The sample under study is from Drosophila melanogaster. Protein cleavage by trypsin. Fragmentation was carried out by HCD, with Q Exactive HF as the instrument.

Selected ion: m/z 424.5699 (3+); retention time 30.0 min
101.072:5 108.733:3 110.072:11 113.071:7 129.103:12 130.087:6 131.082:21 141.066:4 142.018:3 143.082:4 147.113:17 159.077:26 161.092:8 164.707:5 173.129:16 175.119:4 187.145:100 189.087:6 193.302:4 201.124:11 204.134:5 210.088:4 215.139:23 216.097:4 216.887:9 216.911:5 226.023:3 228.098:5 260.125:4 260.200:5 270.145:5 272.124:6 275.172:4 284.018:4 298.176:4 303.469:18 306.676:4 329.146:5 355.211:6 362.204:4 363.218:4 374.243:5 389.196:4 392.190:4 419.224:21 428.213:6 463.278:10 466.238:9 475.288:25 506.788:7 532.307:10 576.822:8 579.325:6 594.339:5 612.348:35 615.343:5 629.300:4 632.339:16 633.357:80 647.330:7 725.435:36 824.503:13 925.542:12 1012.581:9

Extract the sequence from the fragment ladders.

Since the precursor at m/z 424.5699 has charge 3+, its neutral mass is 1270.688 Da.

y series, read from the C-terminus, starting from water plus a proton (19.018):
y1 147.113: +128.095 = K
y2 260.200: +113.087 = L/I
y3 374.243: +114.043 = N
y4 475.288: +101.045 = T
y5 612.348: +137.060 = H
y6 725.435: +113.087 = L/I
y7 824.503: +99.068 = V
y8 925.542: +101.039 = T
y9 1012.581: +87.039 = S
Spacing between the final y ion and MH+: 259.11 = perhaps C + R, or M + Q (order unknown)

The b series is read from the N-terminus and starts from a proton (1.007):
b2 159.077: +158.070 = perhaps A + S, or G + T (order unknown)
b3 260.125: +101.048 = T

These singly charged ions give only part of the sequence: [158.070]TSTVLHTNLK. Leu and Ile weigh the same, so both are written L.

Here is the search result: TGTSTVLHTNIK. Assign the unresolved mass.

158.070 = TG (calculated 158.069)
Its calculated mass is 1270.688 Da, and the precursor gives 1270.688.

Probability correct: 0.99
Fragment assignments:
- H immonium, 110.072
- y1-18, 129.103
- y1-17, 130.087
- a2, 131.082
- b2-18, 141.066
- y1, 147.113
- b2, 159.077
- b3, 260.125
- y2, 260.200
- y5^2+, 306.676
- b4-18, 329.146
- y6^2+, 363.218
- y3, 374.243
- y8^2+, 463.278
- internal LHTN, 466.238
- y4, 475.288
- y9^2+, 506.788
- y11-18^2+, 576.822
- y5-18, 594.339
- y5, 612.348
- y6, 725.435
- y7, 824.503
- y8, 925.542
- y9, 1012.581